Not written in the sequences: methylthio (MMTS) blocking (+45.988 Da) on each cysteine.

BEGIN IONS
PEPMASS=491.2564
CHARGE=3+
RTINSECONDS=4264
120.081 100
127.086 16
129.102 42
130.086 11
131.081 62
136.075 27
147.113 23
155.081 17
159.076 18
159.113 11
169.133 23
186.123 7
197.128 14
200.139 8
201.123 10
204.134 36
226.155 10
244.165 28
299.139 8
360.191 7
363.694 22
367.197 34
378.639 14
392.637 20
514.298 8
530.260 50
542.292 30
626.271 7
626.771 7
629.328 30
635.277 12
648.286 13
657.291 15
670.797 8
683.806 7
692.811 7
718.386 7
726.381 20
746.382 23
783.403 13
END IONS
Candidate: KIGEGGFGPVYYGK
Confidence in the match: 0.99
Modified residues: none; Theoretical neutral mass: 1470.7507 Da; Precursor error: -2.3 ppm; Backbone bonds with an ion: 8 of 13; Order not fixed by the main ion series: K1-G6
Interpreted peaks: 120.081 -> imm(F), 530.260 -> y4+, 129.102 -> y1-H2O+, 204.134 -> y2+, 367.197 -> y3+, 542.292 -> b6+, 629.328 -> y5+, 136.075 -> imm(Y), 169.133 -> int. PV-CO, 746.382 -> b8+, 147.113 -> y1+, 363.694 -> y6++, 726.381 -> y6+, 155.081 -> int. GP, 127.086 -> int. GP-CO, 197.128 -> int. PV, 783.403 -> y7+, 130.086 -> y1-NH3+, 514.298 -> a6+, 186.123 -> y2-H2O+, 718.386 -> a8+, 360.191 -> int. PVY

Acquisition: The sample was obtained from Marchantia polymorpha. Enzyme used for proteolysis: trypsin. The spectra come from Orbitrap Exploris 480, and fragmentation was by HCD.